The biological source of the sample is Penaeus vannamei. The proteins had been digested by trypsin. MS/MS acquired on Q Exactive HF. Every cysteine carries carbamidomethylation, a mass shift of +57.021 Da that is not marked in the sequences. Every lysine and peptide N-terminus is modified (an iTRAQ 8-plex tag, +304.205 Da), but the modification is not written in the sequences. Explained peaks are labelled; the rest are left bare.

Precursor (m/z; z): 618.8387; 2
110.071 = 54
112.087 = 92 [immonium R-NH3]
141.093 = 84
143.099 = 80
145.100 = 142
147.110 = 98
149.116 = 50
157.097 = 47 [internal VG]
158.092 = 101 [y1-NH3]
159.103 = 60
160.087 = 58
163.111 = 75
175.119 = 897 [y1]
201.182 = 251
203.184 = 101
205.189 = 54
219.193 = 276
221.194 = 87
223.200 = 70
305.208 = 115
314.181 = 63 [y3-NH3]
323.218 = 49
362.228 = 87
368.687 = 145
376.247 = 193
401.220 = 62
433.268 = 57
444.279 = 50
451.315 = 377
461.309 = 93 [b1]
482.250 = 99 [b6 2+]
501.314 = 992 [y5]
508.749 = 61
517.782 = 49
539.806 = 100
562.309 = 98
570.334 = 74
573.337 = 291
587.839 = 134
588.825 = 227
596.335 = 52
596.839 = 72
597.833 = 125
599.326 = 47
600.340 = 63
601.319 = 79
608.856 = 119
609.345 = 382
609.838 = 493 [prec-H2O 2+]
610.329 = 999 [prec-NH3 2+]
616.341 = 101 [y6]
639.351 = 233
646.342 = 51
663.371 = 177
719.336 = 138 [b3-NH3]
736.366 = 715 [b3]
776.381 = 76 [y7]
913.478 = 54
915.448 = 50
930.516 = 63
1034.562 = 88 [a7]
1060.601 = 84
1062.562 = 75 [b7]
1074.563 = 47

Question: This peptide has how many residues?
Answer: The peptide is 8 residues long.

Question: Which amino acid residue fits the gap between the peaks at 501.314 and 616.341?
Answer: Gap of 115.027 observed, consistent with residue mass 115.027 for asparagine (N) with deamidation.

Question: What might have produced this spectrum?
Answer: RCN[Deamidated]AVGVR
Estimated confidence: 98%

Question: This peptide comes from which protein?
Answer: Alpha-amylase (A0A076L7X4), residues 109 to 116; number of other genes with the same peptide: 5.

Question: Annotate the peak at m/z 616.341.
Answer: The signal at m/z 616.341 is annotated y6: the last 6 residues (NAVGVR), charge 1+.

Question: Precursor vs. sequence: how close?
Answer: By calculation the m/z is 618.8428, which means an error of -6.7 ppm.